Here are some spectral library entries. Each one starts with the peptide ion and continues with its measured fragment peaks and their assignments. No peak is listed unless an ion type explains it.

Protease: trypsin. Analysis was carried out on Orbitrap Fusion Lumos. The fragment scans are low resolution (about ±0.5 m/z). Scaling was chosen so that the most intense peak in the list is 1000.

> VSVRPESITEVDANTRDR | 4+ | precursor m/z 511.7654
productMz:159.07; int:41; assignment:a(2)
productMz:175.19; int:23; assignment:y(1)
productMz:187.27; int:25; assignment:b(2)
productMz:366.64; int:81; assignment:y(6)++
productMz:473.89; int:163; assignment:y(8)++
productMz:485.32; int:23; assignment:b(9)++
productMz:538.46; int:182; assignment:y(9)++
productMz:588.92; int:373; assignment:y(10)++
productMz:620.26; int:398; assignment:y(16)+++
productMz:643.27; int:184; assignment:y(5)-H2O or y(17)-H2O+++
productMz:645.42; int:47; assignment:y(11)++
productMz:649.30; int:1000; assignment:y(17)+++
productMz:668.53; int:43; assignment:b(6)
productMz:737.44; int:53; assignment:b(7)-H2O
productMz:755.42; int:144; assignment:b(7)
productMz:830.44; int:21; assignment:y(7)-NH3
productMz:868.56; int:74; assignment:b(8)
How sure: 0.99

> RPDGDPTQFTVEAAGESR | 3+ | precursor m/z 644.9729
productMz:262.26; int:123; assignment:y(2)
productMz:369.33; int:97; assignment:b(3)
productMz:434.41; int:183; assignment:b(8)++
productMz:448.29; int:300; assignment:y(4)
productMz:507.66; int:133; assignment:b(9)++
productMz:519.29; int:317; assignment:y(5)
productMz:541.26; int:419; assignment:b(5)
productMz:549.47; int:401; assignment:b(10)-H2O++
productMz:558.42; int:286; assignment:b(10)++
productMz:590.32; int:481; assignment:y(6)
productMz:599.02; int:254; assignment:b(11)-H2O++
productMz:607.74; int:95; assignment:b(11)++
productMz:639.01; int:90; assignment:precursor-H2O+++
productMz:672.49; int:154; assignment:b(12)++
productMz:701.43; int:155; assignment:y(7)-H2O
productMz:719.35; int:1000; assignment:y(7)
productMz:721.42; int:148; assignment:b(7)-H2O
productMz:739.38; int:231; assignment:b(7)
productMz:743.41; int:81; assignment:b(14)++
productMz:818.41; int:565; assignment:y(8)
productMz:867.43; int:671; assignment:b(8)
productMz:919.45; int:538; assignment:y(9)
productMz:1014.52; int:215; assignment:b(9)
productMz:1048.53; int:63; assignment:y(10)-H2O
productMz:1066.53; int:385; assignment:y(10)
productMz:1097.52; int:328; assignment:b(10)-H2O
productMz:1115.53; int:198; assignment:b(10)
productMz:1214.73; int:91; assignment:b(11)
How sure: 0.99

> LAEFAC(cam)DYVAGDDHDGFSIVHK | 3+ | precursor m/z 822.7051
productMz:157.25; int:154; assignment:a(2)
productMz:185.22; int:302; assignment:b(2)
productMz:266.23; int:95; assignment:y(2)-H2O
productMz:284.29; int:226; assignment:y(2)
productMz:314.27; int:229; assignment:b(3)
productMz:383.37; int:113; assignment:y(3)
productMz:583.46; int:108; assignment:y(5)
productMz:699.63; int:450; assignment:y(13)++
productMz:748.98; int:285; assignment:y(14)++
productMz:787.57; int:451; assignment:y(7)
productMz:830.71; int:390; assignment:y(15)++
productMz:887.90; int:185; assignment:y(16)++
productMz:902.58; int:261; assignment:y(8)
productMz:968.26; int:688; assignment:y(17)++
productMz:1003.72; int:875; assignment:y(18)++
productMz:1039.65; int:295; assignment:y(9)
productMz:1077.28; int:522; assignment:y(19)++
productMz:1141.88; int:337; assignment:y(20)++
productMz:1154.64; int:263; assignment:y(10)
productMz:1177.27; int:237; assignment:y(21)++
productMz:1269.65; int:189; assignment:y(11)
productMz:1326.68; int:633; assignment:y(12)
productMz:1397.68; int:1000; assignment:y(13)
productMz:1496.75; int:295; assignment:y(14)
productMz:1659.77; int:113; assignment:y(15)
productMz:1774.84; int:95; assignment:y(16)
How sure: 0.99